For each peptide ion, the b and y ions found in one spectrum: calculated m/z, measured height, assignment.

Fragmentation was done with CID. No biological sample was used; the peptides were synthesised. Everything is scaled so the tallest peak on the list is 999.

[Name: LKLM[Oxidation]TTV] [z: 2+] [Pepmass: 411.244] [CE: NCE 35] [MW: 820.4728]
peak_mz	abundance	label
118.086	50	y1
219.134	160	y2
242.186	649	b2
302.180	90	b5(2+)
320.182	460	y3
352.704	310	b6(2+)
354.702	10	y6(2+)
355.270	80	b3
467.217	110	y4
502.306	669	b4
580.301	999	y5
603.353	190	b5
704.401	879	b6
708.396	120	y6

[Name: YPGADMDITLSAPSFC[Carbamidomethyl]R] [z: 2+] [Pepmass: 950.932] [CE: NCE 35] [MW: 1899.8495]
peak_mz	abundance	label
318.145	10	b3
335.150	30	y2
389.182	30	b4
482.218	20	y3
504.209	110	b5
569.250	140	y4
576.298	10	y10(2+)
633.811	30	y11(2+)
635.249	60	b6
666.303	999	y5
737.340	519	y6
750.276	270	b7
792.363	20	y14(2+)
820.874	30	y15(2+)
824.372	879	y7
863.360	150	b8
869.400	320	y16(2+)
937.456	340	y8
964.408	50	b9
1038.504	669	y9
1077.492	200	b10
1151.588	310	y10
1164.524	70	b11
1235.561	160	b12
1266.615	220	y11
1397.655	180	y12
1512.682	140	y13
1583.719	20	y14
1640.741	80	y15

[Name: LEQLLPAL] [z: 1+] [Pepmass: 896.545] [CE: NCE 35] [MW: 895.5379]
peak_mz	abundance	label
300.192	40	y3
371.193	80	b3
413.276	50	y4
484.277	150	b4
597.361	999	b5
694.413	40	b6
765.451	260	b7
783.461	20	y7